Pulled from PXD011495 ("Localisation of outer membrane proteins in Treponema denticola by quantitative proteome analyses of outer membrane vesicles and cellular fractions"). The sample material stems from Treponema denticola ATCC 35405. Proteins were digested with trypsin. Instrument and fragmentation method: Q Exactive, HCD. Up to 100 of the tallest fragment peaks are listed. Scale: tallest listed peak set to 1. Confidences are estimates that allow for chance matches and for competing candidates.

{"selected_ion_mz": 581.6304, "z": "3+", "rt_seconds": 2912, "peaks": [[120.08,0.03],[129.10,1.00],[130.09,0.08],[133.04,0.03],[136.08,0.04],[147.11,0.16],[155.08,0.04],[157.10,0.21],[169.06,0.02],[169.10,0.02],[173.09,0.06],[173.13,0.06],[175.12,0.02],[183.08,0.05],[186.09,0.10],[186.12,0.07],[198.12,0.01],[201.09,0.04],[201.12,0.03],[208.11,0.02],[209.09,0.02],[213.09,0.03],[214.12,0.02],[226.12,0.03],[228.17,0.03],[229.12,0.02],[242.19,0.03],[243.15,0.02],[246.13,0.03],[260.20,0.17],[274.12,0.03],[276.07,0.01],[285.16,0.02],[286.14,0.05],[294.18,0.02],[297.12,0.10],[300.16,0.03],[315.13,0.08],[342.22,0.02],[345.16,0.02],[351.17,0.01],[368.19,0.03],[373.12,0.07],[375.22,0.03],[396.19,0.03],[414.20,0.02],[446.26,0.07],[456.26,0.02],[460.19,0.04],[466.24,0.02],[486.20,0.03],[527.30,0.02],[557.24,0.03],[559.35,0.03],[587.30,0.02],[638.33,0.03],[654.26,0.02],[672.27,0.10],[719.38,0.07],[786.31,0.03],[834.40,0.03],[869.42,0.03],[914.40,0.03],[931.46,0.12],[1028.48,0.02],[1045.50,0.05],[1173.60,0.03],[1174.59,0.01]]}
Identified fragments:
129.10 → a2
130.09 → y1-NH3
133.04 → immonium C(cam)
147.11 → y1
157.10 → b2
173.09 → int(EA-CO)
183.08 → int(EA-H2O)
186.09 → int(AN)
186.12 → int(NV-CO)
201.09 → int(EA)
201.12 → int(VE-CO)
213.09 → int(PD)
214.12 → int(NV)
228.17 → int(VK)
229.12 → int(VE)
242.19 → y2-H2O
243.15 → int(KN)
246.13 → int(C(cam)L-CO)
260.20 → y2
274.12 → int(C(cam)L)
276.07 → int(DC(cam))
285.16 → int(ANV)
286.14 → b3
297.12 → int(EAN-H2O)
300.16 → int(VEA)
315.13 → int(EAN)
342.22 → int(NVK)
345.16 → int(C(cam)LA)
373.12 → int(PDC(cam))
375.22 → y3
414.20 → int(VEAN)
446.26 → y4
456.26 → int(NVKN)
460.19 → int(DC(cam)LA)
466.24 → y8++
486.20 → int(PDC(cam)L)
559.35 → y5
587.30 → y10++
672.27 → int(PDC(cam)LAD)
719.38 → y6
834.40 → y7
931.46 → y8
1045.50 → y9
1173.60 → y10
Likeliest peptide: GVEANVKNPDC(cam)LADIK
Chance of being right: 99%
Could also be: -
PTMs: carbamidomethylation on C11
Molecular formula: C73H123N21O26S
Precursor mass error: +1.4 ppm
Intensity explained: 84%
Bond coverage: 12 of 15
Source protein: Lipoprotein, putative (TDE_1072, Q73NT0)
Position in protein: 664-679
Species: Treponema denticola
Measured neutral mass: 1741.869 Da